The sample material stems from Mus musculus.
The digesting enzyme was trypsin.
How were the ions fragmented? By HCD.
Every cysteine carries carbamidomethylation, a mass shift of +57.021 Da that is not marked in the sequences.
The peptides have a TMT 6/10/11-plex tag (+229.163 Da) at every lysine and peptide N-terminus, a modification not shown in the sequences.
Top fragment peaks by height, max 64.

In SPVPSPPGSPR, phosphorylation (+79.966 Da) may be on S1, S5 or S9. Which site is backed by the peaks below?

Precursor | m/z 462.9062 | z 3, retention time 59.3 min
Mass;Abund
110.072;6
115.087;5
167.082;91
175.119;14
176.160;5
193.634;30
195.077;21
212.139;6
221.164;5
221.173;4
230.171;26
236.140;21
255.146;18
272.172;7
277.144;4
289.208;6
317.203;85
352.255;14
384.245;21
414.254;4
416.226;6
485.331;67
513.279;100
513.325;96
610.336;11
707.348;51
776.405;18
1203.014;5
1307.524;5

The fragment evidence, b1 at 317.203, b2 at 414.254 and b3 at 513.325, agrees with S5 but not with S1. It is S5, and not S9, that fits y4 at 416.226, y5 at 513.279 and y6 at 610.336. Modified at S5: SPVPS(ph)PPGSPR.

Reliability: secure
Explained peaks: [(513.279, "y5"), (513.325, "b3"), (317.203, "b1"), (485.331, "a3"), (230.171, "tag ion"), (255.146, "y2-NH3"), (776.405, "y8-H3PO4"), (175.119, "y1"), (610.336, "y6"), (272.172, "y2"), (289.208, "a1"), (416.226, "y4"), (414.254, "b2")]